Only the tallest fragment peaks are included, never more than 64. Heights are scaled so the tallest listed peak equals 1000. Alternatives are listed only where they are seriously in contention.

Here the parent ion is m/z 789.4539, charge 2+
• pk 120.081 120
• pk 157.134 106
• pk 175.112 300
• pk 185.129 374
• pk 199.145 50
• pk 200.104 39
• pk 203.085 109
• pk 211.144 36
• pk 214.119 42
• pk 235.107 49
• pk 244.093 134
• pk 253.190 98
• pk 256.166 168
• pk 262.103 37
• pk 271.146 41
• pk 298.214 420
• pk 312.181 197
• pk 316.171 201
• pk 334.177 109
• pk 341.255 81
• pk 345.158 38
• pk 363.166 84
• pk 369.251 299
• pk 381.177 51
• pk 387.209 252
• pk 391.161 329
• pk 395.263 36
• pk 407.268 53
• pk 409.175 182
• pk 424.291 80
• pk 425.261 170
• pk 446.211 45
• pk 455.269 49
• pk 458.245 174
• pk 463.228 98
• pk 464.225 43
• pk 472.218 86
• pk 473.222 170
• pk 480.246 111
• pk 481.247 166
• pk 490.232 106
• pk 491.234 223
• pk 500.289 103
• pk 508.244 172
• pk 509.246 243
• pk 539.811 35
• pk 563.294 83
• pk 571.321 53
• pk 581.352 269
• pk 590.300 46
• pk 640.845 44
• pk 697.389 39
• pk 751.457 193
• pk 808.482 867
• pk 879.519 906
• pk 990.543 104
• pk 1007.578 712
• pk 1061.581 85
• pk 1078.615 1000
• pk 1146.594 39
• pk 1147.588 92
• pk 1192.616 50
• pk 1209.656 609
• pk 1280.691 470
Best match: LAIAMAQAGGIGVIHR
How sure: high, 99%
Alternative assignments: none
Molecular formula: C69H120N22O18S
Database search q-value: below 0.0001
Protein match: Inosine-5'-monophosphate dehydrogenase (guaB, Q577G1)
Order not fixed by the main ion series: L1-A2, G10-I11, G12-V13, H15-R16
Peak annotations: 312.181: y2 | 425.261: y3 | 581.352: y5 | 751.457: y7 | 808.482: y8 | 879.519: y9 | 1007.578: y10 | 1078.615: y11 | 539.811: y11 2+ | 1209.656: y12 | 1280.691: y13 | 640.845: y13 2+ | 697.389: y14 2+ | 185.129: b2 | 298.214: b3 | 369.251: b4 | 500.289: b5 | 990.543: y10-NH3 | 1061.581: y11-NH3 | 157.134: a2 | 341.255: a4 | 200.104: int. AQ | 203.085: int. AM | 256.166: int. AIA | 316.171: int. IAM | 387.209: int. AIAM

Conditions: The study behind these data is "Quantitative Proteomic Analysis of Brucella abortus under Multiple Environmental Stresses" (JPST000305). Taxon: Brucella abortus. The sample: strain: 104-M; material: cells. The protease here was trypsin. Measurements were performed with Q Exactive as the instrument.